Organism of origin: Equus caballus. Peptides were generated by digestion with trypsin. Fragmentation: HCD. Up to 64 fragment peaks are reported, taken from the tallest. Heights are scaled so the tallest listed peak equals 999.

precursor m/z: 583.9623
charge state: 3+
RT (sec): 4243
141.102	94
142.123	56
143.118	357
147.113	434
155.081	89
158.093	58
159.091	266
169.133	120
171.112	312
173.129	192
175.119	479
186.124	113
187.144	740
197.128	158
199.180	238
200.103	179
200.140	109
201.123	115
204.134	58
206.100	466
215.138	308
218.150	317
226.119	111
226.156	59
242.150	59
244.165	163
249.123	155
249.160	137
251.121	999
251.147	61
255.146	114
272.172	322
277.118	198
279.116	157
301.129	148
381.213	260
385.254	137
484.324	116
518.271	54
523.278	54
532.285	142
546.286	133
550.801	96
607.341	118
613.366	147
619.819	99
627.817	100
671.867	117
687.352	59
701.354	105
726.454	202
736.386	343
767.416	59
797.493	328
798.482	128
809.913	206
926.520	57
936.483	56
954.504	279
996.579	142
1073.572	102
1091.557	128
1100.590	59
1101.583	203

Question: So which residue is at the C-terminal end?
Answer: Lysine [K].

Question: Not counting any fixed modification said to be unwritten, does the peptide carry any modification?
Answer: Negative.

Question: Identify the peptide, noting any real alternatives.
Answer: MFEELGQRLQHYAK
ID confidence: high
Alternative assignments: none in contention

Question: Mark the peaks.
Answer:
147.113: y1
200.140: y2-H2O
201.123: y2-NH3
218.150: y2
251.121: a2
279.116: b2
381.213: y3
518.271: y4
550.801: y9²⁺
607.341: y10²⁺
671.867: y11²⁺
736.386: y12²⁺
809.913: y13²⁺
1100.590: y9
Apparently also in the isolation window: AVAQALEVIPR [z=2] - b2 171.112, y1 175.119, b3 242.150, y2 272.172, y3 385.254, y4 484.324, y5 613.366, y6 726.454, y9 996.579